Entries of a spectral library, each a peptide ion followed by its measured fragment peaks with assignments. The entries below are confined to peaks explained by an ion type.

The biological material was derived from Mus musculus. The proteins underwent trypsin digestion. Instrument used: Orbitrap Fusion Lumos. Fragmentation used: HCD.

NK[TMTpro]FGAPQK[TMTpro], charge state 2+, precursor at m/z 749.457
[305.215,18] (tag ion)
[451.319,30] (y1)
[547.354,24] (b2)
[676.432,100] (y3)
[692.428,6] (y7^2+)
[694.421,16] (b3)
[740.452,6] (precursor-H2O^2+)
[740.941,8] (precursor-NH3^2+)
[747.470,12] (y4)
[751.443,19] (b4)
[794.486,24] (a5)
[804.490,15] (y5)
[822.479,54] (b5)
[951.559,26] (y6)
Match confidence: 0.99

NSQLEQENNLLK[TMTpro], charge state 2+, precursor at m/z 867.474
[101.071,20] (imm(Q))
[202.082,8] (b2)
[216.098,6] (internal SQ)
[226.083,4] (internal EN-H2O)
[240.098,4] (internal EQ-H2O)
[244.093,5] (internal EN)
[258.109,5] (internal EQ)
[305.214,5] (tag ion)
[312.130,19] (b3-H2O)
[313.115,15] (b3-NH3)
[330.141,41] (b3)
[371.193,8] (internal QLE)
[443.225,16] (b4)
[451.320,100] (y1)
[554.258,6] (b5-H2O)
[555.244,4] (b5-NH3)
[564.404,78] (y2)
[572.267,5] (b5)
[677.487,31] (y3)
[683.302,6] (b6-NH3)
[791.531,15] (y4)
[905.573,28] (y5)
[1016.598,6] (y6-H2O)
[1034.616,20] (y6)
[1145.655,16] (y7-NH3)
[1162.676,14] (y7)
[1291.716,16] (y8)
[1404.795,5] (y9)
Match confidence: 0.99